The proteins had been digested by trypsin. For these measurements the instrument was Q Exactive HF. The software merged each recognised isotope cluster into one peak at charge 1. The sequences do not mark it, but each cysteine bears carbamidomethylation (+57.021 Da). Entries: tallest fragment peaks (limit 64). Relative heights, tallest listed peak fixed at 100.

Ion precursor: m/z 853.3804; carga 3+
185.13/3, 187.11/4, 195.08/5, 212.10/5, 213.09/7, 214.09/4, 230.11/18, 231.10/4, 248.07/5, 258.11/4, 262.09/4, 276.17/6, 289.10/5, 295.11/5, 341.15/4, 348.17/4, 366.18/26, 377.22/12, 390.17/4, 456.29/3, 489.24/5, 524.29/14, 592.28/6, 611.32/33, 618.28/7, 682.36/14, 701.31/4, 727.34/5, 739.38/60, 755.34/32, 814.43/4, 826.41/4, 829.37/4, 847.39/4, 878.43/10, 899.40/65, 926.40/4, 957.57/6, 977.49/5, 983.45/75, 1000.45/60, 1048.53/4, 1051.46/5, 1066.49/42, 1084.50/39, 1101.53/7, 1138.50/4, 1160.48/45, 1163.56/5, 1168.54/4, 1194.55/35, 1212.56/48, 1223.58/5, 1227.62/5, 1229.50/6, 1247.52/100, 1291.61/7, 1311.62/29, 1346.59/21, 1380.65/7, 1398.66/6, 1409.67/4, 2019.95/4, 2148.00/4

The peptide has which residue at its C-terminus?
R = arginine.

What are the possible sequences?
DIHPEYVETQVSCTCGASFTTR
How sure: 99%
Close rivals: none

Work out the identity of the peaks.
187.11 -> int VS; 212.10 -> int TQ-H2O; 213.09 -> int ET-H2O; 230.11 -> int TQ; 231.10 -> int ET; 248.07 -> int SC; 262.09 -> int CT; 276.17 -> y2; 289.10 -> int CGA; 348.17 -> b3-H2O; 366.18 -> b3; 377.22 -> y3; 390.17 -> int PEY; 489.24 -> int PEYV; 524.29 -> y4; 592.28 -> b5; 611.32 -> y5; 618.28 -> int PEYVE; 682.36 -> y6; 727.34 -> a6; 739.38 -> y7; 755.34 -> b6; 847.39 -> prec-H2O³⁺; 899.40 -> y8; 983.45 -> b8; 1000.45 -> y9; 1066.49 -> b9-H2O; 1084.50 -> b9; 1160.48 -> y10; 1194.55 -> b10-H2O; 1212.56 -> b10; 1229.50 -> y11-H2O; 1247.52 -> y11; 1311.62 -> b11; 1346.59 -> y12; 1380.65 -> b12-H2O; 1398.66 -> b12

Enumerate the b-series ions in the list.
b3, b5, b6, b8, b9, b10, b11 and b12.

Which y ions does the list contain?
y2, y3, y4, y5, y6, y7, y8, y9, y10, y11 and y12.

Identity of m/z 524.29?
The peak at m/z 524.29 comes from y4, that is, the last 4 residues (FTTR), charge 1+.

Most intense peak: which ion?
m/z 1247.52 represents y11, namely the last 11 residues (SCTCGASFTTR), charge 1+.